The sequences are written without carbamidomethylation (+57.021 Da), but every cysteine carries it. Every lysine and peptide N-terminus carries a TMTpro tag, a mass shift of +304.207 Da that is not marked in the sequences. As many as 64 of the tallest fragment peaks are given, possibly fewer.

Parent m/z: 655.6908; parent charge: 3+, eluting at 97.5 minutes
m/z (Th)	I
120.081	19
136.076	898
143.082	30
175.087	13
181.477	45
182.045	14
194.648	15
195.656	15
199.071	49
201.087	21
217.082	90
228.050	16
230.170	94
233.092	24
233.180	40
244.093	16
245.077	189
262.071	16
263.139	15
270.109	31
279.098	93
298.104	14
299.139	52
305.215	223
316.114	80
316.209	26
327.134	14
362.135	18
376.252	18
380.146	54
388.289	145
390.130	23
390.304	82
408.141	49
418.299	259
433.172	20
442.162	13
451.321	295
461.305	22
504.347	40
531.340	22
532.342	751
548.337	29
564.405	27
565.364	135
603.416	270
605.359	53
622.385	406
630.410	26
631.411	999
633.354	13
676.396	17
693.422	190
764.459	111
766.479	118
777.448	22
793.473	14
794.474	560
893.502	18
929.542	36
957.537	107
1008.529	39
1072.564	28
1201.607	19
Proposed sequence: INVYYN[+0.9840]EAAGNK
ID confidence: high, 99%
Mods: deamidation on N6; Chemical formula: C76[13C]14H139N17[15N]4O27; Monoisotopic mass: 1964.0500 Da; Mass error: +0.3 ppm; Share of listed intensity explained: 89%; Protein's organism: Homo sapiens; Neutral mass: 1964.051 Da; Residues the ladder does not order: none
Fragment assignments:
ion	m/z
b3	631.411
imm(Y)	136.076
b2	532.342
b4	794.474
y3	622.385
y1	451.321
a3	603.416
b1	418.299
intact tag	305.215
y4	693.422
int(N[+0.9840]E)	245.077
y2	565.364
a4	766.479
y5	764.459
b5	957.537
int(YN[+0.9840])	279.098
int(N[+0.9840]E-28)	217.082
a1	390.304
int(N[+0.9840]EA)	316.114
y3-17	605.359
int(YY-28)	299.139
int(YN[+0.9840]E)	408.141
a2	504.347
y7	1008.529
a5	929.542
int(AA)	143.082
y2-17	548.337
b6	1072.564
int(YN[+0.9840]E-18)	390.130
b4-17	777.448
int(EA)	201.087
b7	1201.607
y6	893.502
y4-17	676.396
int(VY)	263.139
int(YY)	327.134
int(N[+0.9840]EA-18)	298.104
int(YYN[+0.9840])	442.162

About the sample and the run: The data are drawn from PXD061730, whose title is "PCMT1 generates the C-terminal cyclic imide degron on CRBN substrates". Species in the dataset: Homo sapiens and Mus musculus. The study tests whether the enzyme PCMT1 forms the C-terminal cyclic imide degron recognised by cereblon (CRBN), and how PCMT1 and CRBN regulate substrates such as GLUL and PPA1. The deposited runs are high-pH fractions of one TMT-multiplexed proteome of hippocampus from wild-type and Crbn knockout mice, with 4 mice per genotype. The sample: run type: fraction series; material: hippocampus; tmt channels: wild type and Crbn knockout mice (4 each); fraction: 7. Cleavage enzyme: trypsin. Acquisition details: instrument Orbitrap Eclipse, fragmentation HCD.